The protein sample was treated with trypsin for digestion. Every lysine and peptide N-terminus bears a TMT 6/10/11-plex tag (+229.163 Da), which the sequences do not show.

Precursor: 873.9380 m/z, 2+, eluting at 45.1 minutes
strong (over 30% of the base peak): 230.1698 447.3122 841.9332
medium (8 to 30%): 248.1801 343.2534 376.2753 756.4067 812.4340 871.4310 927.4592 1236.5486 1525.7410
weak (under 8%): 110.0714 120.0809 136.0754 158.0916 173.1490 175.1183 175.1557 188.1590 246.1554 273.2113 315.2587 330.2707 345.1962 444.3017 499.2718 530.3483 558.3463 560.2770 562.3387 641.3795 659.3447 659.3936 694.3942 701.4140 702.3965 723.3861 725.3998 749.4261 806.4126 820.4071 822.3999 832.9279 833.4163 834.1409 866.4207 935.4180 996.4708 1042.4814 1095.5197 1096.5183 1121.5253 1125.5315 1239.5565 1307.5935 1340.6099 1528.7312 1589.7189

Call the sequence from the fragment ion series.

Precursor (2+) at m/z 873.9380: neutral mass 1745.861 Da.

y ions in order from the C-terminus, measured from water plus a proton (19.018):
y1 376.2753: +357.2575 = K(+229.16)
y2 447.3122: +71.0369 = A
y3 562.3387: +115.0265 = D
y4 725.3998: +163.0611 = Y
y5 812.4340: +87.0342 = S
y6 927.4592: +115.0252 = D
y7 1042.4814: +115.0222 = perhaps D
Step from the final y ion to the whole peptide (MH+): 704.39 = a gap, not read here

b-ion ladder, read starting at the N-terminus, from a single proton (1.007):
b1 343.2534: +342.2461 = L/I with the terminal +229.16
b2 444.3017: +101.0483 = T
b3 558.3463: +114.0446 = N
b5 820.4071: +262.0608 = a gap that may be D + M(+15.99) (this step gives no order)

From b 558.3463, y 1042.4814 and the neutral mass: 147.05 = M(+15.99)

So far the sequence reads LTNM(ox)[115.0222]DSYDAK, with masses in place of the unread parts. L = Leu or Ile.

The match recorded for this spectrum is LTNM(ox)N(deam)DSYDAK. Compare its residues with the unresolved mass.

N(deam) accounts for the 115.0222 gap (calc. 115.027).
Total: 1745.855 Da calculated, 1745.861 Da from the precursor.

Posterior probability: 99%
Fragment ions: 136.0754: Y immonium, 230.1698: cleaved tag, 315.2587: a1+, 343.2534: b1+, 376.2753: y1+, 444.3017: b2+, 447.3122: y2+, 530.3483: a3+, 558.3463: b3+, 562.3387: y3+, 641.3795: b4-CH4SO+, 725.3998: y4+, 756.4067: b5-CH4SO+, 812.4340: y5+, 820.4071: b5+, 841.9332: p-CH4SO++, 871.4310: b6-CH4SO+, 927.4592: y6+, 1042.4814: y7+, 1121.5253: b8-CH4SO+, 1125.5315: y8-CH4SO+, 1236.5486: b9-CH4SO+, 1307.5935: b10-CH4SO+, 1340.6099: y10-CH4SO+